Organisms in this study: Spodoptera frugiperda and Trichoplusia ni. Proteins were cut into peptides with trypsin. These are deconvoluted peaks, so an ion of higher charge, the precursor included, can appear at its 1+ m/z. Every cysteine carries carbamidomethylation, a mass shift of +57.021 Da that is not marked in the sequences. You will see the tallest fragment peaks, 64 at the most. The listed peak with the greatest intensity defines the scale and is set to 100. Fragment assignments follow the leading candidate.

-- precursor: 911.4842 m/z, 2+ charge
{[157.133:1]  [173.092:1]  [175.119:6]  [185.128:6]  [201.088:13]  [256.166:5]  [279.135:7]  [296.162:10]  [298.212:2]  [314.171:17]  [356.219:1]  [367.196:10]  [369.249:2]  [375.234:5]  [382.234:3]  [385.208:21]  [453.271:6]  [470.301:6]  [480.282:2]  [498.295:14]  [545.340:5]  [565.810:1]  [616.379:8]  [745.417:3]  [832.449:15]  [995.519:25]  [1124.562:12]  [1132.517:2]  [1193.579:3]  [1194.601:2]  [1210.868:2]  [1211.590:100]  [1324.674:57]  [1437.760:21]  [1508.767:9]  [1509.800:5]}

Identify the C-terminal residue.
Arginine (R).

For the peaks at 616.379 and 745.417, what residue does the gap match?
The observed gap, 129.038, agrees with the residue mass of glutamate (E), 129.043.

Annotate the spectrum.
157.13 [AL-CO internal]; 173.09 [a2]; 175.12 [y1]; 185.13 [AL internal]; 201.09 [b2]; 256.17 [ALA internal]; 296.16 [b3-H2O]; 298.21 [LAL internal]; 314.17 [b3]; 367.20 [b4-H2O]; 369.25 [ALAL internal]; 375.23 [y3]; 385.21 [b4]; 470.30 [y4-H2O]; 480.28 [b5-H2O]; 498.30 [b5]; 545.34 [y5]; 616.38 [y6]; 745.42 [y7]; 832.45 [y8]; 995.52 [y9]; 1124.56 [y10]; 1193.58 [y11-H2O]; 1211.59 [y11]; 1324.67 [y12]; 1437.76 [y13]

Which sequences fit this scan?
1) EALALISEYSEAGITVR: 0.99

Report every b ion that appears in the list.
b2, b3, b4 and b5.

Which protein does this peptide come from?
Probable ATP-dependent RNA helicase DDX46 (LOC118271814, A0A9R0D888, Spodoptera frugiperda), residues 951 to 967; the same sequence is also encoded elsewhere (other genes: 2).

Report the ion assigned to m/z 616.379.
mz=616.379; ion=y6; description=the last 6 residues (AGITVR), charge 1+